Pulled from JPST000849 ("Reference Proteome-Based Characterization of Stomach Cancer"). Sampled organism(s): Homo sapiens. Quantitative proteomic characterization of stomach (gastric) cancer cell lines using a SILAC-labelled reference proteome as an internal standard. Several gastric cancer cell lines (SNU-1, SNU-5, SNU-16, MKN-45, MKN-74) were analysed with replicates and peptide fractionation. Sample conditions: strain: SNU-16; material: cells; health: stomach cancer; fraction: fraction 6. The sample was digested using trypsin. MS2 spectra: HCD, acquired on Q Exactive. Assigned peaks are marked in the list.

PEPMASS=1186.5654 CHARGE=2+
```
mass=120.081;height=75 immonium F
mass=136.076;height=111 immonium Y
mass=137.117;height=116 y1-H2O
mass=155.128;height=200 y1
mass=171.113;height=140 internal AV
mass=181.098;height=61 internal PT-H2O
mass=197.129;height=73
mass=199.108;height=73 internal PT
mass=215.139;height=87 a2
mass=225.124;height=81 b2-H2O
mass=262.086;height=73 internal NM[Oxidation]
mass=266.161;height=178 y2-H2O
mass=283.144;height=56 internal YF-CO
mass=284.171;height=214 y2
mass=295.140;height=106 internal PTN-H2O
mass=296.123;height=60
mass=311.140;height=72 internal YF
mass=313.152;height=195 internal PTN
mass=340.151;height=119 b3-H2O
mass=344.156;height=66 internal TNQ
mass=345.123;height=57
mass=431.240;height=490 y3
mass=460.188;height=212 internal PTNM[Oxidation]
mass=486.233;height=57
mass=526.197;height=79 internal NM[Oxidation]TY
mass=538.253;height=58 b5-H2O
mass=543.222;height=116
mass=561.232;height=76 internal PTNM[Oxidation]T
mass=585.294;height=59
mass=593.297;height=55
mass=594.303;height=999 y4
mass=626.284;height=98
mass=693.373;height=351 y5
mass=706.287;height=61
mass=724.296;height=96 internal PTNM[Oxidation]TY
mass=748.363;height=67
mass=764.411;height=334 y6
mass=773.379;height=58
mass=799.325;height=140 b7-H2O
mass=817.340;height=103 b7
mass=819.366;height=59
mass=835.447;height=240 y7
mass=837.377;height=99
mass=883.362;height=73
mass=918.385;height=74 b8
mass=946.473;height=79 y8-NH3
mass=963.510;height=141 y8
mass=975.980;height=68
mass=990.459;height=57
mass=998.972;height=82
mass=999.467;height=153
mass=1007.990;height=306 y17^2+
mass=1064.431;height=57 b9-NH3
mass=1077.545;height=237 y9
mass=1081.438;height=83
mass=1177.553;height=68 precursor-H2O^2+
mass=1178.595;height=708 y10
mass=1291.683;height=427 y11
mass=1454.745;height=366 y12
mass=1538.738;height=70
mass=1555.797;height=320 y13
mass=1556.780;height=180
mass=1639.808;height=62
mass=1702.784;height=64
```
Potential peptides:
- ELDPTNM[Oxidation]TYITNQAAVYFEK[Label:13C(6)15N(2)] (prob. 99%)
Formula: C99[13C]6H158N22[15N]2O36S
Monoisotopic mass: 2371.1133 Da
Explained intensity: 82%
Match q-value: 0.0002
Organism: Homo sapiens
Precursor neutral mass: 2371.116 Da
Stretches of unproven order: E1-D3, P4-M7